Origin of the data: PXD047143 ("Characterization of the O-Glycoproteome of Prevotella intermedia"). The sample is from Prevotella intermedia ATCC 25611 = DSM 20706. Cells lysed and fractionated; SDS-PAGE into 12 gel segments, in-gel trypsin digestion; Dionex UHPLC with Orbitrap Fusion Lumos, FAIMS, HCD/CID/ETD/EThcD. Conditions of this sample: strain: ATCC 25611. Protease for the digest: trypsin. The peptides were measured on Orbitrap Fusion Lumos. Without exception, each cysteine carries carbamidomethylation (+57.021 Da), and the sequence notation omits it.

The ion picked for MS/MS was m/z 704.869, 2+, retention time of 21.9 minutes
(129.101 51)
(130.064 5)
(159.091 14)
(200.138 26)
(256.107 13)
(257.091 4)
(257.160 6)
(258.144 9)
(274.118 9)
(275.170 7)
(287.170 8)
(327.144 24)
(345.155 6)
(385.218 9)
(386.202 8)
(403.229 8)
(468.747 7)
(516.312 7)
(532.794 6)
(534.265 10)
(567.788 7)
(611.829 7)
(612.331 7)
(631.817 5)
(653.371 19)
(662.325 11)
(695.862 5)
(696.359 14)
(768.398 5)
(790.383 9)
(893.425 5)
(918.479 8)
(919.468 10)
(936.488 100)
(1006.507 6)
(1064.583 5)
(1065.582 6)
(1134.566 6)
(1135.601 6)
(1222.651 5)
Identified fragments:
275.170 y2 +QK
403.229 y3 +Q
516.312 y4 +L
653.371 y5 +H
768.398 y6 +D
936.488 y8 +PA
468.747 y8 2+
1064.583 y9 +K
532.794 y9 2+
1222.651 y11 +SA
611.829 y11 2+
274.118 b2 +WS
345.155 b3 +A
893.425 b8
1006.507 b9 +L
1134.566 b10 +Q
567.788 b10 2+
631.817 b11 2+ +Q
129.101 y1-H2O
257.160 y2-H2O
258.144 y2-NH3
385.218 y3-H2O
386.202 y3-NH3
918.479 y8-H2O
919.468 y8-NH3
256.107 b2-H2O
327.144 b3-H2O
695.862 precursor-H2O 2+
696.359 precursor-NH3 2+
200.138 int. AK
287.170 int. SAK
534.265 int. PADHL
662.325 int. PADHLQ
159.091 immonium W
612.331 y11 2+ isotope
1065.582 y9 isotope
Match: WSAKPADHLQQK (almost certain)
Calculated mass: 1407.7259 Da
Share of listed intensity explained: 95%
Bonds covered: 10 of 11
Species: Prevotella intermedia
Measured neutral mass: 1407.723 Da
Residues whose order the peaks leave open: P5-A6